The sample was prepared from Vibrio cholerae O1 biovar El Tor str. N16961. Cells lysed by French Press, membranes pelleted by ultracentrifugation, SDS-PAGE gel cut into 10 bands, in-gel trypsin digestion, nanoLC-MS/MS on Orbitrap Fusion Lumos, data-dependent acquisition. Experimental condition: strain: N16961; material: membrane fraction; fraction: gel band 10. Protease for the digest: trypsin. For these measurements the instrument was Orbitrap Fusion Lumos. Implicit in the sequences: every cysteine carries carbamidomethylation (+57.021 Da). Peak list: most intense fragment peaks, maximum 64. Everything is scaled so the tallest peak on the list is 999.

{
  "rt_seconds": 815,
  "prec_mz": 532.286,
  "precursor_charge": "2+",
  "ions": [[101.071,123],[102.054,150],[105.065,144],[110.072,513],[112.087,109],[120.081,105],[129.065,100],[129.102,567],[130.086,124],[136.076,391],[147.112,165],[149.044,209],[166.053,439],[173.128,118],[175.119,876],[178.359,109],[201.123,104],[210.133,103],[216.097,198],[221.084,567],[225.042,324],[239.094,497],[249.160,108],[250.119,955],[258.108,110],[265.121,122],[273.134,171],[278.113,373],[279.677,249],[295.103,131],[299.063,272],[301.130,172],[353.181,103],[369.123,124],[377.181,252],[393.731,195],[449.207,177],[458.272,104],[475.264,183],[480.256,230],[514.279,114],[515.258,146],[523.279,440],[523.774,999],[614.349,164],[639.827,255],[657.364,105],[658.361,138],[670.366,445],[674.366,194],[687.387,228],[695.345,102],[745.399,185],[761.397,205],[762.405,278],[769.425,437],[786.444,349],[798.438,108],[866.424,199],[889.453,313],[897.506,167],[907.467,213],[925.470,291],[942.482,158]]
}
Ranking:
* NYVENIRR | confident
Elemental formula: C45H74N16O14
Monoisotopic mass: 1062.5570 Da
Cleavages seen: 5 of 7
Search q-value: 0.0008
Protein's organism: Vibrio cholerae
Stretches of unproven order: N5-R7
Ion assignments: 102.054 [immonium E] | 112.087 [immonium R-NH3] | 136.076 [immonium Y] | 175.119 [y1] | 250.119 [a2] | 278.113 [b2] | 279.677 [y4++] | 377.181 [b3] | 393.731 [y6++] | 475.264 [y7++] | 523.279 [precursor-H2O++] | 523.774 [precursor-NH3++] | 670.366 [y5-NH3] | 687.387 [y5] | 769.425 [y6-NH3] | 889.453 [b7]